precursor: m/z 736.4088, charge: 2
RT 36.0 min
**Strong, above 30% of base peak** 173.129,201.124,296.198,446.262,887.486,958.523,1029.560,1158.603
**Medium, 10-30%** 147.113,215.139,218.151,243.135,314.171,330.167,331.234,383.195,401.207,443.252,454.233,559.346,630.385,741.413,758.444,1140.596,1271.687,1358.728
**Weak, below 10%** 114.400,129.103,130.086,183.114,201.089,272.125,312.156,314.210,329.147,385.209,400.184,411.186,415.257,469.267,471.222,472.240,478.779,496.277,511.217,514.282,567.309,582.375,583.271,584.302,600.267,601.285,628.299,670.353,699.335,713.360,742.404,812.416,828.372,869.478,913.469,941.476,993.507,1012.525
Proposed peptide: ISIEAAEQAIDLAK - 99%
Mods: none | Formula: C64H110N16O23 | Error: +6.8 ppm | Share of listed intensity explained: 86% | Bonds covered: 13 of 13 | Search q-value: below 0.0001 | Protein match: Universal stress protein (Usp) (MMP0585, Q6LZN9) | Residues: 15-28 | Neutral mass: 1470.803 Da
Assignments:
1029.560,y10
958.523,y9
1158.603,y11
887.486,y8
201.124,b2
296.198,b3-H2O
173.129,a2
446.262,y4
630.385,y6
243.135,int(IE)
758.444,y7
1358.728,y13
559.346,y5
1271.687,y12
330.167,int(SIE)
401.207,int(SIEA)
741.413,y7-NH3
218.151,y2
331.234,y3
1140.596,y11-H2O
443.252,b4
215.139,int(IE-CO)
314.171,int(IEA)
147.113,y1
201.089,int(EA)
869.478,y8-H2O
415.257,a4
129.103,y1-H2O
400.184,int(AAEQ)
183.114,b2-H2O
314.210,b3
913.469,b9
385.209,int(IEAA)
130.086,y1-NH3
272.125,int(EAA)
1012.525,y10-NH3
567.309,b6-H2O
312.156,int(SIE-H2O)
329.147,int(AEQ)
496.277,b5-H2O

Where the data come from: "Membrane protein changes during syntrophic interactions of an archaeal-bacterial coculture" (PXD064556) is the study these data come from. The study's record names Nitratidesulfovibrio vulgaris str. Hildenborough and Methanococcus maripaludis S2. Experimental condition: treatment: monoculture; material: whole cells; medium: CCMA medium, anaerobic, 37 °C; time: stationary phase. The digestion used trypsin. Instrument and fragmentation method: Orbitrap Exploris 480, HCD.